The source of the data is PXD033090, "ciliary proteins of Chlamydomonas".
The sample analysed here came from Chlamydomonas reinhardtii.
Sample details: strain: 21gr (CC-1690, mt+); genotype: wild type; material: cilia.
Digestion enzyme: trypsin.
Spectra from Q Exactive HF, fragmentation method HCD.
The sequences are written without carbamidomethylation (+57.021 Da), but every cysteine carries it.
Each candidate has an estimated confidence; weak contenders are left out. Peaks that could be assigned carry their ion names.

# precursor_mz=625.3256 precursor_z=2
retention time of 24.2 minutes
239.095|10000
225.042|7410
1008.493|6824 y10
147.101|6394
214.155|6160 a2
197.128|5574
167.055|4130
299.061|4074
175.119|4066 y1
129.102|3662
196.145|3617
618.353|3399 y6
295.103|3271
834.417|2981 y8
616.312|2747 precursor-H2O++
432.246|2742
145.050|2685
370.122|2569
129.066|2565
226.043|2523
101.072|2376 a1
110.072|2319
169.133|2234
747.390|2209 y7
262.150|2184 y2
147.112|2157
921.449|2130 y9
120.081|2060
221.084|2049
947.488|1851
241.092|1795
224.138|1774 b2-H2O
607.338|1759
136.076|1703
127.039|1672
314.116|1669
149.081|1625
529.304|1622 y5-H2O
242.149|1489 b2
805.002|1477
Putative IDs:
#1 QISSSEATALSR, confident
Mods: none
Formula: C50H88N16O21
Explained intensity: 32%
Cleavages seen: 7 of 11
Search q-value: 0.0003
Residues whose order the peaks leave open: Q1-I2, A7-L10